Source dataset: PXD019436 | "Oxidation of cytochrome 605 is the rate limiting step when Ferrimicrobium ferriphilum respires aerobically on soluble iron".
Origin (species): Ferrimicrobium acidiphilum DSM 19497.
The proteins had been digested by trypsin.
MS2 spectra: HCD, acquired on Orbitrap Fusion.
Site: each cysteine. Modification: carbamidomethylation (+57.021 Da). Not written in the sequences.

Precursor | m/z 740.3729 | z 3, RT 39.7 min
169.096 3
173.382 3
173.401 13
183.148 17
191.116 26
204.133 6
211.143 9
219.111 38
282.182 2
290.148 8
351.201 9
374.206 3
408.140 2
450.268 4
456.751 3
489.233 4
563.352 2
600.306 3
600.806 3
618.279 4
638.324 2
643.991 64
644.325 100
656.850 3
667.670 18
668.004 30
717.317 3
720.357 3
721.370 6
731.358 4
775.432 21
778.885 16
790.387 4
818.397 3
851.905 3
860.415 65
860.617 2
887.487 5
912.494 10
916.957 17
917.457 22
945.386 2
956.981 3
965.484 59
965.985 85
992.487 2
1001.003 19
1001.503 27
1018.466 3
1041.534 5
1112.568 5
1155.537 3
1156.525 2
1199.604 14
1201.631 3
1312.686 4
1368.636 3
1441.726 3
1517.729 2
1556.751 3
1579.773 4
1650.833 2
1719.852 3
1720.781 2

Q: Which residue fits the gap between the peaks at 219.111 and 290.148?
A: Gap 71.037: alanine (A), residue mass 71.037.

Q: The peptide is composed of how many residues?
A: Residues: 20.

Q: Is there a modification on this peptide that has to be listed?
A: Modifications to report: none.

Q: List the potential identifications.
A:
1. AFAPIYDELSAEHPDIVFGK: confident

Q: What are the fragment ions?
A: 169.096 int(AP); 183.148 int(PI-CO); 191.116 a2; 204.133 y2; 211.143 int(PI); 219.111 b2; 282.182 y5++; 290.148 b3; 351.201 y3; 374.206 int(PIY); 408.140 int(YDE); 450.268 y4; 456.751 y8++; 489.233 int(PIYD); 563.352 y5; 600.306 y11++; 600.806 y11++ 13C; 618.279 int(PIYDE); 643.991 y17+++; 644.325 y17+++ 13C; 656.850 y12++; 667.670 y18+++; 668.004 y18+++ 13C; 721.370 y13++; 731.358 int(PIYDEL); 775.432 y7; 778.885 y14++; 851.905 y15-NH3++; 860.415 y15++; 912.494 y8; 916.957 y16++; 917.457 y16++ 13C; 956.981 y17-NH3++; 965.484 y17++; 965.985 y17++ 13C; 992.487 y18-NH3++; 1001.003 y18++; 1001.503 y18++ 13C; 1041.534 y9; 1112.568 y10; 1199.604 y11; 1312.686 y12; 1441.726 y13; 1556.751 y14; 1719.852 y15